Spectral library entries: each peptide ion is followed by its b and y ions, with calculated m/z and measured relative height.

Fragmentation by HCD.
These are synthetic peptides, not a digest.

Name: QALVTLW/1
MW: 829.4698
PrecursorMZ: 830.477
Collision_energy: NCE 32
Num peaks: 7
200.103 35 b2
205.097 13 y1
313.187 100 b3
318.181 10 y2
412.255 16 b4
513.303 17 b5
626.387 6 b6

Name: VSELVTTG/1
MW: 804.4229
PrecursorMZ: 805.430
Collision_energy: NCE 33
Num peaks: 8
177.087 10 y2
187.108 21 b2
278.135 7 y3
316.150 82 b3
377.203 2 y4
429.234 100 b4
528.303 10 b5
629.350 4 b6

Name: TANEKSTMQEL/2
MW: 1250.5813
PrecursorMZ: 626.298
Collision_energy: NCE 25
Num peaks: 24
132.102 36 y1
173.092 78 b2
261.145 43 y2
287.135 12 b3
389.203 27 y3
416.178 23 b4
432.200 7 b8++
496.229 57 b9++
520.244 8 y4
540.255 12 y9++
544.273 12 b5
560.751 97 b10++
575.774 3 y10++
621.291 4 y5
631.305 12 b6
708.323 5 y6
732.352 22 b7
836.418 23 y7
863.393 74 b8
965.461 16 y8
991.451 100 b9
1079.504 68 y9
1120.494 28 b10
1150.541 4 y10

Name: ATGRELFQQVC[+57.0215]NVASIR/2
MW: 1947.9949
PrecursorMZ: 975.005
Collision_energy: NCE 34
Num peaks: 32
173.092 12 b2
175.119 100 y1
288.203 12 y2
375.235 18 y3
386.215 24 b4
446.272 24 y4
515.257 18 b5
516.267 18 b9++
545.341 12 y5
565.801 18 b10++
628.341 18 b6
659.383 18 y6
752.372 18 b13++
775.410 35 b7
819.414 41 y7
860.452 6 y14++
888.962 18 y15++
903.468 24 b8
918.483 41 y8
939.486 12 y16++
1031.527 29 b9
1046.541 47 y9
1130.595 35 b10
1174.600 47 y10
1290.626 6 b11
1321.668 53 y11
1404.669 12 b12
1434.752 41 y12
1503.737 12 b13
1563.795 29 y13
1574.774 18 b14
1774.891 18 b16

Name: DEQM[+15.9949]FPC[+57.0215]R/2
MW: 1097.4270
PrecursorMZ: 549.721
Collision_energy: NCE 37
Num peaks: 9
175.119 24 y1
245.077 20 b2
335.150 11 y2
373.135 15 b3
432.202 100 y3
520.171 8 b4
579.271 56 y4
726.306 23 y5
854.365 7 y6